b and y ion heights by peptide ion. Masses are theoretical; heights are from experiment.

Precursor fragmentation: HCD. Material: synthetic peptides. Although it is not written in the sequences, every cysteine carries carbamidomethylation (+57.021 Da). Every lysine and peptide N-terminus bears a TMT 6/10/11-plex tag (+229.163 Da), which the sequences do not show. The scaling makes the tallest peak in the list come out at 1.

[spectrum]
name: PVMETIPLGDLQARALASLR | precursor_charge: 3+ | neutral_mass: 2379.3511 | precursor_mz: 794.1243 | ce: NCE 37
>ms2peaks
175.119=0.41 y1
288.203=0.04 y2
426.291=0.20 b2
446.272=0.04 y4
549.841=1.00 y10++
557.332=0.14 b3
559.356=0.03 y5
607.354=0.05 y11++
630.393=0.09 y6
635.865=0.02 y12++
686.374=0.21 b4
740.933=0.23 y14++
787.422=0.45 b5
797.475=0.07 y15++
847.999=0.16 y16++
875.990=0.05 b14++
900.506=0.29 b6
978.041=0.16 y18++
1027.575=0.05 y19++
1047.085=0.06 b18++
1098.674=0.04 y10
1103.627=0.09 b19++
1282.691=0.08 b10

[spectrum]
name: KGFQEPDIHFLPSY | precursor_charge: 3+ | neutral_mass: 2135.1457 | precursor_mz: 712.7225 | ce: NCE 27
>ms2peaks
182.081=0.02 y1
269.113=0.08 y2
366.166=1.00 y3
396.263=0.01 b3++
460.292=0.02 b4++
479.250=0.14 y4
524.813=0.08 b5++
626.318=0.02 y5
630.853=0.47 b7++
687.395=0.39 b8++
755.925=0.56 b9++
763.377=0.01 y6
829.459=0.58 b10++
876.461=0.05 y7
886.001=0.89 b11++
991.488=0.02 y8
1048.619=0.02 b5
1260.699=0.02 b7
1373.783=0.02 b8

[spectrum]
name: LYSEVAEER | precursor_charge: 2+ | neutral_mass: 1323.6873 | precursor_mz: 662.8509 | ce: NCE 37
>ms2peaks
175.119=0.96 y1
304.162=1.00 y2
343.254=0.54 b1
433.204=0.05 y3
504.241=0.09 y4
506.318=0.26 b2
593.350=0.17 b3
603.310=0.28 y5
722.392=0.86 b4
732.352=0.06 y6
819.384=0.21 y7
821.461=0.47 b5
892.498=0.37 b6
982.448=0.42 y8
1021.540=0.28 b7
1150.583=0.16 b8

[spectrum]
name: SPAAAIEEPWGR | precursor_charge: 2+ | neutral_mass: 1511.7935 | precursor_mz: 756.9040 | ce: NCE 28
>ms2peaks
175.119=0.12 y1
317.202=1.00 b1
485.292=0.07 b3
515.273=0.73 y4
556.329=0.09 b4
598.807=0.09 y11++
627.366=0.16 b5
644.315=0.33 y5
740.450=0.16 b6
773.358=0.10 y6
869.493=0.39 b7
886.442=0.08 y7
957.479=0.13 y8
998.536=0.64 b8
1028.516=0.09 y9
1196.606=0.75 y11
1338.689=0.06 b11

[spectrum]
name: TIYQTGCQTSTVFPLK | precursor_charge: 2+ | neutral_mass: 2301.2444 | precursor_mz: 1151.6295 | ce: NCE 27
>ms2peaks
331.218=0.11 b1
376.276=0.39 y1
444.302=0.22 b2
489.360=0.03 y2
586.413=1.00 y3
607.365=0.18 b3
733.481=0.49 y4
735.424=0.24 b4
832.549=0.07 y5
836.472=0.15 b5
893.493=0.04 b6
933.597=0.05 y6
1020.629=0.10 y7
1053.524=0.05 b7
1121.677=0.07 y8
1181.582=0.07 b8
1249.735=0.02 y9
1282.630=0.04 b9
1369.662=0.03 b10
1466.787=0.04 y11
1470.710=0.02 b11
1567.835=0.04 y12
1569.778=0.07 b12
1716.846=0.08 b13